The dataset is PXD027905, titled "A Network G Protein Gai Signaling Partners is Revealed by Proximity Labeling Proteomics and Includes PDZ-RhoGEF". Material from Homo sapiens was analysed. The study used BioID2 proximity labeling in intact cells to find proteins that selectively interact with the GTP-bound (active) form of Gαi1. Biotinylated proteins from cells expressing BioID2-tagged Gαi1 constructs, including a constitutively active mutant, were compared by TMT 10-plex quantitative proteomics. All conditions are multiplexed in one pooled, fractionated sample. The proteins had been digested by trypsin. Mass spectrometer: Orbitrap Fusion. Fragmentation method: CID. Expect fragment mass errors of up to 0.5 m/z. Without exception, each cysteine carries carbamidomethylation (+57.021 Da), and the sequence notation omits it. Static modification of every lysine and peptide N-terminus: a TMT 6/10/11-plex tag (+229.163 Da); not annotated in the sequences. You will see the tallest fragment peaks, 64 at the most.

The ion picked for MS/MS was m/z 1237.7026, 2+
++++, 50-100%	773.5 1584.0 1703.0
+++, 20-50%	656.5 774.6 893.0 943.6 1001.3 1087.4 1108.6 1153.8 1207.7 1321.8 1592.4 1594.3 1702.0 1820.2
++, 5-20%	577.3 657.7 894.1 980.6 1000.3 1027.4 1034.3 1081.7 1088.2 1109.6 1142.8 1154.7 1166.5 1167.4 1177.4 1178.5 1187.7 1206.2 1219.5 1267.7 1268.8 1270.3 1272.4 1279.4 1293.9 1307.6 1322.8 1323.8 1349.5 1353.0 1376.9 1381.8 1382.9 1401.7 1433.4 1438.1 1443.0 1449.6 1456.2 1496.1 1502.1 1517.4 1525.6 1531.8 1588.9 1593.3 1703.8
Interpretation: APEEPNIQVNPLGIPVNSK (99%)
Precursor error: -1.6 ppm
Cleavages seen: 8 of 18
Source protein: Cell surface glycoprotein MUC18 (MCAM, P43121)
Residues: 135-153
Organism: Homo sapiens
Peak labels: {"y3": 577.3, "y5": 773.5, "y5 isotope": 774.6, "y7": 943.6, "b7": 980.6, "b8": 1108.6, "b8 isotope": 1109.6, "y9": 1153.8, "y9 isotope": 1154.7, "b9": 1207.7, "y10": 1267.7, "y10 isotope": 1268.8, "b10": 1321.8, "b10 isotope": 1322.8, "b12": 1531.8, "b13": 1588.9, "b14": 1702.0}